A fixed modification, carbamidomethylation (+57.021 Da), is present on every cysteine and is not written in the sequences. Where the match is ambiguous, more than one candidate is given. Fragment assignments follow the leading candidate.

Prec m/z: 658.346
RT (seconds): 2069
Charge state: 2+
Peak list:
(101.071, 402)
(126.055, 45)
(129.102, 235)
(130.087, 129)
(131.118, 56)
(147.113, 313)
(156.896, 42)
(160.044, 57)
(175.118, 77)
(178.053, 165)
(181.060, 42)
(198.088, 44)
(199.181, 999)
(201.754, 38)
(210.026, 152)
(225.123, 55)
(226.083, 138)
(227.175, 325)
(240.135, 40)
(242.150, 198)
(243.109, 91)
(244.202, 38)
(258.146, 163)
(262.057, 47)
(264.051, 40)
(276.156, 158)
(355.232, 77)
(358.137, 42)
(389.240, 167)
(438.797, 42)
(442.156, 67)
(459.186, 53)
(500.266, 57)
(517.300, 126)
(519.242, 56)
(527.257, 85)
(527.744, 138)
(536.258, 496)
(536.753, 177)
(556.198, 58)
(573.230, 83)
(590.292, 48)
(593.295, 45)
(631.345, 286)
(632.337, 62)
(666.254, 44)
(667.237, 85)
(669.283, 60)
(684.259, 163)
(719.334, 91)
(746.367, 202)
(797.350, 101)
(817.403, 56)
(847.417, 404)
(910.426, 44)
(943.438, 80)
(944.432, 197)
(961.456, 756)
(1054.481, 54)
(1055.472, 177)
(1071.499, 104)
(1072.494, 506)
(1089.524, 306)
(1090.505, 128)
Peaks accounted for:
101.071 → imm. Q
129.102 → y1-H2O
130.087 → y1-NH3
147.113 → y1
199.181 → a2
227.175 → b2
242.150 → internal-LQ
243.109 → internal-QN
258.146 → y2-H2O
276.156 → y2
355.232 → b3
358.137 → internal-DNQ
389.240 → y3
459.186 → internal-QNTD
500.266 → y4-NH3
517.300 → y4
536.258 → y9-H2O++
536.753 → y9-NH3++
593.295 → y10-NH3++
631.345 → y5
746.367 → y6
847.417 → y7
910.426 → b8-NH3
943.438 → y8-H2O
944.432 → y8-NH3
961.456 → y8
1071.499 → y9-H2O
1072.494 → y9-NH3
1089.524 → y9
Proposed sequence: LLQNTDNQLEK
P(correct): 99%
Close rivals: none found
Molecular formula: C55H94N16O21
Calculated monoisotopic mass: 1314.6779 Da
Share of listed intensity explained: 73%
Order not shown by the fragments: none

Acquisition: enzyme=trypsin. Run on Q Exactive, fragmented with HCD.